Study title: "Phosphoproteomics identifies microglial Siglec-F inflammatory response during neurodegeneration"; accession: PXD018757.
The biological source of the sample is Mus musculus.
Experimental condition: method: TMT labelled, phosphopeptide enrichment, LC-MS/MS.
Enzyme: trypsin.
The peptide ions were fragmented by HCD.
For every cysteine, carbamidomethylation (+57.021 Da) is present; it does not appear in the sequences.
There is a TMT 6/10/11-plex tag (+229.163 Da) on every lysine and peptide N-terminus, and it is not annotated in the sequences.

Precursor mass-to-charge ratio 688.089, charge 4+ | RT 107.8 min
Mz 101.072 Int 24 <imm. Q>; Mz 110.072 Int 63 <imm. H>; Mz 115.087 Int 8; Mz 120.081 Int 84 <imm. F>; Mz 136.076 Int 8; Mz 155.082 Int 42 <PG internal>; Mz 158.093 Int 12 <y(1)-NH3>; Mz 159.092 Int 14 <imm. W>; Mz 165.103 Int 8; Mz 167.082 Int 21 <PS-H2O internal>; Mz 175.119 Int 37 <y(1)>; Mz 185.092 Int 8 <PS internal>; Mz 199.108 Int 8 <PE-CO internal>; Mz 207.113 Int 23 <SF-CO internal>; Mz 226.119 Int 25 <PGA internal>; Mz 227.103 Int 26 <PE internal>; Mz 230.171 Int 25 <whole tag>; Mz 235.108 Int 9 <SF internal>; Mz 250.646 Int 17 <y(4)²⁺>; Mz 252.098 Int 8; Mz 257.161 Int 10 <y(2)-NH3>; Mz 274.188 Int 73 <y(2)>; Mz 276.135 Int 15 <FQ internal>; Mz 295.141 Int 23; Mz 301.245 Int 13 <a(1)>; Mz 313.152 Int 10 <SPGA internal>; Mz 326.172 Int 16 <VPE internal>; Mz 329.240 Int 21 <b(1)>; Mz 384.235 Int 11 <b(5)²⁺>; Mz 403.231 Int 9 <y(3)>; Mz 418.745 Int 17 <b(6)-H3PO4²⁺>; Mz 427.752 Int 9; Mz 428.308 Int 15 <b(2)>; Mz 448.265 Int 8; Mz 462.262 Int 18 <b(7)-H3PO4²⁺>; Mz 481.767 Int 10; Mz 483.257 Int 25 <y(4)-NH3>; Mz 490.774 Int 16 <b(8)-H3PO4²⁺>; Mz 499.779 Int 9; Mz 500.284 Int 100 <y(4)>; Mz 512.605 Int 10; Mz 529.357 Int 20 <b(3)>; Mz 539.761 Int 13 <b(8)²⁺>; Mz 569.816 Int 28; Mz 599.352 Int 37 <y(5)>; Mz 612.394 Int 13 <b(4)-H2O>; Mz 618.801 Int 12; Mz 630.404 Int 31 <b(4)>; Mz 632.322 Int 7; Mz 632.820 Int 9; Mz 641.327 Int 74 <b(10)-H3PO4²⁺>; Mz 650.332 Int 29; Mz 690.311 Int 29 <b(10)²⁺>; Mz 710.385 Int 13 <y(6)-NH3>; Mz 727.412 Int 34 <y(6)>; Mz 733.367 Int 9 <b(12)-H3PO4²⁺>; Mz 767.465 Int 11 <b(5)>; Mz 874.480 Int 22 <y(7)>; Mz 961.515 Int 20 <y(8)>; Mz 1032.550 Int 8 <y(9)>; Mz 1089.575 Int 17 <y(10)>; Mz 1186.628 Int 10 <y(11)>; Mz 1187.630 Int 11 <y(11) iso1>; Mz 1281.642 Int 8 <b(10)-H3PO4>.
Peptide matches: {"VVTTHS(ph)SGWDPSPGASFQVPEVR": "weak, 60%", "VVTTHSS(ph)GWDPSPGASFQVPEVR": "very weak, 35%"}
These differ only in where the modification sits.
Protein: MAP6 domain-containing protein 1 (Map6d1, Q14BB9) | Taxon: Mus musculus | Precursor neutral mass: 2748.327 Da